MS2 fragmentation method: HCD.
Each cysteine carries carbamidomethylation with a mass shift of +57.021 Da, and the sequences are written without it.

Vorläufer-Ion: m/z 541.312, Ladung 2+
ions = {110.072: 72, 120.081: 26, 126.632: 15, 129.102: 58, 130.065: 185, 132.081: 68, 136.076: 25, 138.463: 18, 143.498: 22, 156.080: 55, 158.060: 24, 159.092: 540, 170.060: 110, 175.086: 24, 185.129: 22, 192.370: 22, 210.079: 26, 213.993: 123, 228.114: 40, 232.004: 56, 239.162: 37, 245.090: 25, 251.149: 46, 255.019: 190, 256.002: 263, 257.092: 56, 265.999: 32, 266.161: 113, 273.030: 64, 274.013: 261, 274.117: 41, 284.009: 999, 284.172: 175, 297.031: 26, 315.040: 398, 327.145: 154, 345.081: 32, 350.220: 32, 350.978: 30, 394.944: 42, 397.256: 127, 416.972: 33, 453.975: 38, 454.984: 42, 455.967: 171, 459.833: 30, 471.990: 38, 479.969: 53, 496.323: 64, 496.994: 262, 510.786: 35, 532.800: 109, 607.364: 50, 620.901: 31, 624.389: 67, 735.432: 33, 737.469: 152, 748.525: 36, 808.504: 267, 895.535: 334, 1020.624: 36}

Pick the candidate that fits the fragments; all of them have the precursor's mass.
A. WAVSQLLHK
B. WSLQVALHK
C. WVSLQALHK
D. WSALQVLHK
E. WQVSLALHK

Choice D, WSALQVLHK. How many b and y ions does each candidate match? 3 for A, 5 for B, 3 for C, 8 for D and 3 for E.

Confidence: high, 99%
Peak identities:
immonium H	110.07
y1-H2O	129.10
immonium W	159.09
y2-H2O	266.16
b2	274.12
y2	284.17
b3-H2O	327.15
int VLH	350.22
y3	397.26
y4	496.32
parent-NH3^2	532.80
y5-NH3	607.36
y5	624.39
y6	737.47
y7	808.50
y8	895.54